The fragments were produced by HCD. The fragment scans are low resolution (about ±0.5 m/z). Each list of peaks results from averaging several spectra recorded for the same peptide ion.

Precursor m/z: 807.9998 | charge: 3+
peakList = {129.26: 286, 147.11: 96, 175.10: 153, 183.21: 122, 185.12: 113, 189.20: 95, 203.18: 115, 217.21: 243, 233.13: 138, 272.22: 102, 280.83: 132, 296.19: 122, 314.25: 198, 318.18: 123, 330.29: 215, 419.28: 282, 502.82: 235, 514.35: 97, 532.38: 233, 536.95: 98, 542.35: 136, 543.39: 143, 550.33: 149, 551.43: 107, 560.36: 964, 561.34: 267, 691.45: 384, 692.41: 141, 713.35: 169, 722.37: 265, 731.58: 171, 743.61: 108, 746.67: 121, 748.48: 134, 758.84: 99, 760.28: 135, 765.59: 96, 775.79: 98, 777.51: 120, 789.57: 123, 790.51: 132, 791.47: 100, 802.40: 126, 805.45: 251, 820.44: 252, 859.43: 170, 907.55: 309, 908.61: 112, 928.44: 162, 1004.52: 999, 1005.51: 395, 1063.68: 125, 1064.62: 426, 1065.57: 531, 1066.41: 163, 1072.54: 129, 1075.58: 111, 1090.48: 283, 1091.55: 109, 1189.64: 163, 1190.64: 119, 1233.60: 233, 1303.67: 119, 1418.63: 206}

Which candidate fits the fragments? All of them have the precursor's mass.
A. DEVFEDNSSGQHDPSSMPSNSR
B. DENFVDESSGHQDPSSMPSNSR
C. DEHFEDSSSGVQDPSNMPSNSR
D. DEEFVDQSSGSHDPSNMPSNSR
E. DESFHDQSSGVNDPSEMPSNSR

Choose E, DESFHDQSSGVNDPSEMPSNSR. b and y ions with a match: 5 for A, 5 for B, 8 for C, 6 for D and 15 for E.

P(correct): 0.95
Fragment ions: 175.10 is y1, 560.36 is y5, 280.83 is y5²⁺, 691.45 is y6, 820.44 is y7, 907.55 is y8, 1004.52 is y9, 502.82 is y9²⁺, 1233.60 is y11, 859.43 is b7, 1090.48 is b10, 1189.64 is b11, 1303.67 is b12, 1418.63 is b13, 542.35 is y5-H2O, 314.25 is b3-H2O, 713.35 is b6-H2O, 928.44 is b8-H2O, 217.21 is a2, 561.34 is y5+i, 692.41 is y6+i, 908.61 is y8+i, 1005.51 is y9+i, 1091.55 is b10+i, 1190.64 is b11+i